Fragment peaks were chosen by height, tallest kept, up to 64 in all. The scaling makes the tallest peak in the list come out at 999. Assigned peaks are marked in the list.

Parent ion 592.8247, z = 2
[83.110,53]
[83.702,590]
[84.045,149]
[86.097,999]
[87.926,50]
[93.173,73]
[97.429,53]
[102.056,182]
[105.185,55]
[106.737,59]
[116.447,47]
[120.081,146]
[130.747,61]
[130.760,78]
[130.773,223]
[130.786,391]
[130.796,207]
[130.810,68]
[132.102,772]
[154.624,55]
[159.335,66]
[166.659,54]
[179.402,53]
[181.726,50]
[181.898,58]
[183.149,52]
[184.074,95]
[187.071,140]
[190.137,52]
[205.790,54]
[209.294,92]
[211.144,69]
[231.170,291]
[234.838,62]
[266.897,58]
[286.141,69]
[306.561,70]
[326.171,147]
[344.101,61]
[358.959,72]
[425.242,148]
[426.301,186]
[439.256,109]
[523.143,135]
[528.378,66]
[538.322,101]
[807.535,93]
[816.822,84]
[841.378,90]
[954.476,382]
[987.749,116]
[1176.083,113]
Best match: unidentified
Observed mass: 1183.635 Da

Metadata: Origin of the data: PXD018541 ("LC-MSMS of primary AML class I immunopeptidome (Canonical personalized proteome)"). The specimen is from Homo sapiens. The sample: material: leukemic blasts; clinical group: acute myeloid leukemia; extract: MHC class I peptides. Enzyme field: none; sample not digested. The mass spectrometer used for acquisition was Q Exactive HF.